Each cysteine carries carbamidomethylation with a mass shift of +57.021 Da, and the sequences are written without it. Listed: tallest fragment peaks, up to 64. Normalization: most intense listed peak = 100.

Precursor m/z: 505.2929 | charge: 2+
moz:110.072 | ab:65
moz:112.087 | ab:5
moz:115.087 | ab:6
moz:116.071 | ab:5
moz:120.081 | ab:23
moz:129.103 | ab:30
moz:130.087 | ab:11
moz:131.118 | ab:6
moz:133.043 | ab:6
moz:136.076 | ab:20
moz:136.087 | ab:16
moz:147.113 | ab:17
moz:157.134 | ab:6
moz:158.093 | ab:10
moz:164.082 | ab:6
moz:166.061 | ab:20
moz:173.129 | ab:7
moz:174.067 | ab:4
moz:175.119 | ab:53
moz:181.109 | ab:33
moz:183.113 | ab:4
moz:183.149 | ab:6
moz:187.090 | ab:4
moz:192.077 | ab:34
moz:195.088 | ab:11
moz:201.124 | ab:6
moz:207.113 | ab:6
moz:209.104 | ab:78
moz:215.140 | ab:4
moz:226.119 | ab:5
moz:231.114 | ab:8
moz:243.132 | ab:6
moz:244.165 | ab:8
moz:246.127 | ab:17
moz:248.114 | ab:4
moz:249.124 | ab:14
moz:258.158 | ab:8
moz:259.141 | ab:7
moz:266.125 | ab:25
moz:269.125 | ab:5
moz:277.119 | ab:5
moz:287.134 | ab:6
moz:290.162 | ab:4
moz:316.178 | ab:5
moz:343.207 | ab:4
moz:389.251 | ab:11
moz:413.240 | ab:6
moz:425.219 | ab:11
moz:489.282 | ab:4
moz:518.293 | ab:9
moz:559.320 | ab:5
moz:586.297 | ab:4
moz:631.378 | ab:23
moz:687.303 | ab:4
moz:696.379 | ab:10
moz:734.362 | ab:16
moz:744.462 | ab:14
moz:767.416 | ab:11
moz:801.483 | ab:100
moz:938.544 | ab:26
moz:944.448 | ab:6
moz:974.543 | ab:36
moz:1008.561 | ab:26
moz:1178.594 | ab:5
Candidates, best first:
  AHGIIELTR (0.99)
PTMs: none
Elemental formula: C44H76N14O13
Cleavages seen: 7 of 8
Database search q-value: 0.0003
Stretches of unproven order: L7-T8
Peak assignments: 110.072 = imm. H, 112.087 = imm. R-NH3, 158.093 = y1-NH3, 175.119 = y1, 181.109 = a2, 195.088 = HG internal, 209.104 = b2, 215.140 = LT internal, 243.132 = IE internal, 248.114 = b3-H2O, 258.158 = y2-H2O, 259.141 = y2-NH3, 266.125 = b3, 389.251 = y3, 413.240 = GIIE internal, 518.293 = y4, 631.378 = y5, 744.462 = y6, 801.483 = y7, 938.544 = y8

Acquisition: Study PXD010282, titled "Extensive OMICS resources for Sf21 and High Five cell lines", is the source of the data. The study's record names Spodoptera frugiperda and Trichoplusia ni. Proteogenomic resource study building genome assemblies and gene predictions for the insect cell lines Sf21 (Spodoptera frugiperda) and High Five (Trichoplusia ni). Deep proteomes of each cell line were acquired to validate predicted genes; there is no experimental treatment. Experimental condition: strain: Sf21; material: cells; extract: tryptic peptides, high pH reversed-phase prefractionated; method: MaxQuant Andromeda peak list, HCD FTMS. enzyme=trypsin. Processing: isotope clusters collapsed and converted to charge 1; other peaks left as measured.